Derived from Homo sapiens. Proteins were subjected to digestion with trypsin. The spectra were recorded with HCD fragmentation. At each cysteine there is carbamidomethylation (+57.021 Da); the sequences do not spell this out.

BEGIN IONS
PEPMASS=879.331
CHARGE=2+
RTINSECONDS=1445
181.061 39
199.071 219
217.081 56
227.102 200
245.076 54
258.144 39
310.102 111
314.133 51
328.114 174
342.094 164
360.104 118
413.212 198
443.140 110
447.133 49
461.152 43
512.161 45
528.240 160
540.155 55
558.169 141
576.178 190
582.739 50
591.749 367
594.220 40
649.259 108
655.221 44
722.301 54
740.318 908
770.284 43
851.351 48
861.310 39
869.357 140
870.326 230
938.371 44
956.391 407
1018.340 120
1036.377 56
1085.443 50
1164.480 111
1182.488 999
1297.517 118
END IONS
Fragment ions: y3 = 413.21, y4 = 528.24, y6 = 740.32, y7 = 869.36, y8 = 956.39, y9 = 1085.44, y10 = 1182.49, y10^2 = 591.75, y11 = 1297.52, y11^2 = 649.26, b2 = 217.08, b4 = 461.15, b5 = 576.18, b9 = 1018.34, y2-H2O = 258.14, y6-H2O = 722.30, y7-H2O = 851.35, y8-H2O = 938.37, y10-H2O = 1164.48, y10-H2O^2 = 582.74, b2-H2O = 199.07, b3-H2O = 328.11, b4-H2O = 443.14, b5-H2O = 558.17, b6-H2O = 655.22, p-H2O^2 = 870.33, int PE = 227.10, int ED = 245.08, int PES = 314.13, int EDD-H2O = 342.09, int EDD = 360.10, int SEDD = 447.13
Candidates: {"ESEDDPESEPDDHEK": "99%"}
Elemental formula: C69H100N18O36 | Calculated mass: 1756.6548 Da | Share of listed intensity explained: 93% | Protein's organism: Homo sapiens | Observed mass: 1756.647 Da | Residues the ladder does not order: E1-S2, E3-D4, P10-D11, H13-K15